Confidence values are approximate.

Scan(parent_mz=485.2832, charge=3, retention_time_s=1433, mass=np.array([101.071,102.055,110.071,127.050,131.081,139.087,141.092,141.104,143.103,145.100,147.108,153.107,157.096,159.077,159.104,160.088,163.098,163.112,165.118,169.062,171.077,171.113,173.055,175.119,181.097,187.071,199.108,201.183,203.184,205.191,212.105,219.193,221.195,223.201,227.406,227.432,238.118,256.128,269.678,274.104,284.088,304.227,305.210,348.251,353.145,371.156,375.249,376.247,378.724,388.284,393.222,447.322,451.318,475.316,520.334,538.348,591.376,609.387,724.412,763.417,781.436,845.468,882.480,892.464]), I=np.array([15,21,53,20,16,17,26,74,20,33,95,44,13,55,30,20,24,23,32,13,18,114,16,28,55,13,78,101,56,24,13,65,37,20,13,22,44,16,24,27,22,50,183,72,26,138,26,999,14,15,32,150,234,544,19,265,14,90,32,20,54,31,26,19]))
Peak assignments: y1 +K(+304.21) at 451.318, y2 +S at 538.348, y2++ at 269.678, y3 +A at 609.387, y4 +D at 724.412, y5 +G at 781.436, y6 +T at 882.480, b1 +(+304.21)-A at 376.247, b2 +V at 475.316, b6 at 845.468, y2-H2O at 520.334, y3-H2O at 591.376, y5-H2O at 763.417, a1 at 348.251, a2 at 447.322, TG-CO internal at 131.081, TG internal at 159.077, PT-CO internal at 171.113, GD internal at 173.055, PT-H2O internal at 181.097, DA internal at 187.071, PT internal at 199.108, PTG-H2O internal at 238.118, PTG internal at 256.128, TGD internal at 274.104, PTGD internal at 371.156, whole tag at 305.210
Interpretation: (+304.21)-AVPTGDASK(+304.21) (confidence 99%)
Modifications: an iTRAQ 8-plex tag on the N-terminus and an iTRAQ 8-plex tag on K9
Formula: C49[13C]14H108N16[15N]2O20
Calculated mass: 1452.8398 Da
Precursor error: -8.2 ppm
Bond coverage: 8 of 8
Organism: Capra hircus
Measured neutral mass: 1452.828 Da
Stretches of unproven order: none

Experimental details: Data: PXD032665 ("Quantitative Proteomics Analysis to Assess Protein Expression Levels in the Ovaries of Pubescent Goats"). Sampled organism(s): Capra hircus. Experimental condition: strain: Anhui white goat; material: ovary; itraq mix: prepubertal and pubertal ovaries. Cleavage enzyme: trypsin. Tandem mass spectra were obtained on Q Exactive HF.